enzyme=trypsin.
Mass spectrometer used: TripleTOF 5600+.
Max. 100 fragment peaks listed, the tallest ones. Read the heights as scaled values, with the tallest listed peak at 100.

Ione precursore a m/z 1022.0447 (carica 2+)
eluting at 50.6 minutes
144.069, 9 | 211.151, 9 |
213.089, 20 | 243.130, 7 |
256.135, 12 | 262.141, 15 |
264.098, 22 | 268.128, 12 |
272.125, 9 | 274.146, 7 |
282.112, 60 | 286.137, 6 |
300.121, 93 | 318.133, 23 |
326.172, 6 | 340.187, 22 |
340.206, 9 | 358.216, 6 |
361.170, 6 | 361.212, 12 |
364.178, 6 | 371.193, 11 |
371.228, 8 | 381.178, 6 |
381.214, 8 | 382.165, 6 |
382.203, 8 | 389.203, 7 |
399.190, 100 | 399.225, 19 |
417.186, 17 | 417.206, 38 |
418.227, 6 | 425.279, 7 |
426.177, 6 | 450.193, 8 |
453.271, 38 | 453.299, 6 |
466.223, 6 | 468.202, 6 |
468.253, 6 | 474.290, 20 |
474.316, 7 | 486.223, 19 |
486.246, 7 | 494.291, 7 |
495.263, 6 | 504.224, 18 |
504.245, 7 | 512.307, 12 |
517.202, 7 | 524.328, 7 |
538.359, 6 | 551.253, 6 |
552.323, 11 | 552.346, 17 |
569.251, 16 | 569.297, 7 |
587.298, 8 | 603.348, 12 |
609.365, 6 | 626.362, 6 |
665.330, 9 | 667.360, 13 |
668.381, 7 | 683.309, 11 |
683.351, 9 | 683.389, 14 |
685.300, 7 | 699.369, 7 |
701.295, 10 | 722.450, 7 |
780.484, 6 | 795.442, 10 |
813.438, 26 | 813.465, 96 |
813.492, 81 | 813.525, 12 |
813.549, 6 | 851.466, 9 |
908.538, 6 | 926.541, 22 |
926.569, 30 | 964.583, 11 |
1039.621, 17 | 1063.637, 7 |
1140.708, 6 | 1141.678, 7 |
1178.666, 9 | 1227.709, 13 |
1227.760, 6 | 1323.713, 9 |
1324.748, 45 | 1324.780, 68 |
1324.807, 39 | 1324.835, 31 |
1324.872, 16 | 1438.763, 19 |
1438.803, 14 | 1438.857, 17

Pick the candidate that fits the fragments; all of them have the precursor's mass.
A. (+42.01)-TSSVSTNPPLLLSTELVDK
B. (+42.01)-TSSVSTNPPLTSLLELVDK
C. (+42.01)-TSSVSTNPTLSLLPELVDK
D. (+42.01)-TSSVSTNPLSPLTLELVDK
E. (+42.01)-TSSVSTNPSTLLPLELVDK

(+42.01)-TSSVSTNPSTLLPLELVDK, labeled E.

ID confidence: very strong
Assigned peaks: 262.141 y2 | 361.212 y3 | 474.290 y4 | 813.465 y7 | 926.569 y8 | 1039.621 y9 | 1140.708 y10 | 1227.709 y11 | 1324.780 y12 | 1438.803 y13 | 318.133 b3 | 417.206 b4 | 504.224 b5 | 908.538 y8-H2O | 213.089 b2-H2O | 300.121 b3-H2O | 399.190 b4-H2O | 486.223 b5-H2O | 389.203 a4 | 340.187 internal PLE | 361.170 internal SSVS | 399.225 internal PSTL | 425.279 internal TLLP | 453.271 internal LPLE | 512.307 internal PSTLL | 609.365 internal PSTLLP